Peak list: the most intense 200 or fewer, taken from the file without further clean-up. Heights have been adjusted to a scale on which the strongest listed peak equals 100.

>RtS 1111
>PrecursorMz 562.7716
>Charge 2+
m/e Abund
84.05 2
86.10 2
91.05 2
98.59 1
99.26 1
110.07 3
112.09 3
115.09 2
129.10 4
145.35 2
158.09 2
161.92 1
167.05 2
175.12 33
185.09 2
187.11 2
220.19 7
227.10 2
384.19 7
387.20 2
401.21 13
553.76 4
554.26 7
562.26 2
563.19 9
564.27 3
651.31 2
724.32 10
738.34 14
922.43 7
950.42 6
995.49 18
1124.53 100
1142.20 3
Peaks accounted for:
175.12 y1 +R
401.21 y3 +PE
651.31 y5 +SY
738.34 y6 +S
995.49 y8 +TR
387.20 b3 +ETR
724.32 b6 +SSY
950.42 b8 +PE
158.09 y1-NH3
384.19 y3-NH3
922.43 a8
553.76 precursor-H2O^2+
554.26 precursor-NH3^2+
1124.53 precursor
227.10 PE internal
84.05 immonium E-H2O
112.09 immonium R-NH3
Suggested sequence: ETRSSYPER
Certainty: almost certain, 99%
Precursor mass error: +2.5 ppm
Matched intensity: 83%
Source protein: Zinc finger CCCH domain-containing protein 13 (ZC3H13, Q5T200)
Residues: 597-605
Protein's organism: Homo sapiens
Stretches of unproven order: T2-R3, S5-Y6, P7-E8

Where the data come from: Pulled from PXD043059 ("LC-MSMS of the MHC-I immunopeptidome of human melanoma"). Species: Homo sapiens. Recorded for this sample: extract: MHC class I immunoprecipitated peptides. Sample preparation did not include digestion with a protease. The instrument used was orbitrap.